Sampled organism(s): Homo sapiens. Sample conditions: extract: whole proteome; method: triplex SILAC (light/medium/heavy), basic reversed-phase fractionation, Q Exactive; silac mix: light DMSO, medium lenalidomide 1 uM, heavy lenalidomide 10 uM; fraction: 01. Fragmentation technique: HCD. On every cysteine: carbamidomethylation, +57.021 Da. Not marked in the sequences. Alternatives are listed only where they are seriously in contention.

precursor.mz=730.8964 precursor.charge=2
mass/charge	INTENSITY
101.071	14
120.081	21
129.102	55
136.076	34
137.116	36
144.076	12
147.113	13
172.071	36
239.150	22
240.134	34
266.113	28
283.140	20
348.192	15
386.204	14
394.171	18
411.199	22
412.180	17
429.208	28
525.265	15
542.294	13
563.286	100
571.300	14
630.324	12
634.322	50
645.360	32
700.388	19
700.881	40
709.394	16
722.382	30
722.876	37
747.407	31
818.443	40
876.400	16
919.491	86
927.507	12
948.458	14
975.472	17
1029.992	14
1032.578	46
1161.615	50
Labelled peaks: y1 +K at 147.11, y5 at 563.29, y6 +A at 634.32, y7 +L at 747.41, y8 +A at 818.44, y9 +T at 919.49, y10 +I at 1032.58, y11 +E at 1161.62, y12++ +K at 645.36, b1 +[Carbamyl]-Q at 172.07, b3 +KE at 429.21, b4 +I at 542.29, y1-H2O at 129.10, b2-NH3 at 283.14, b3-H2O at 411.20, b3-NH3 at 412.18, b4-NH3 at 525.27, a1 at 144.08, precursor-NH3++ at 722.38, imm Q at 101.07
Top candidate: [Carbamyl]-QKEITALAPSTMK - very strong, 99%
Calculated monoisotopic mass: 1459.7705 Da; Cleavages seen: 9 of 12; Precursor neutral mass: 1459.778 Da; Order taken from the database: P9-M12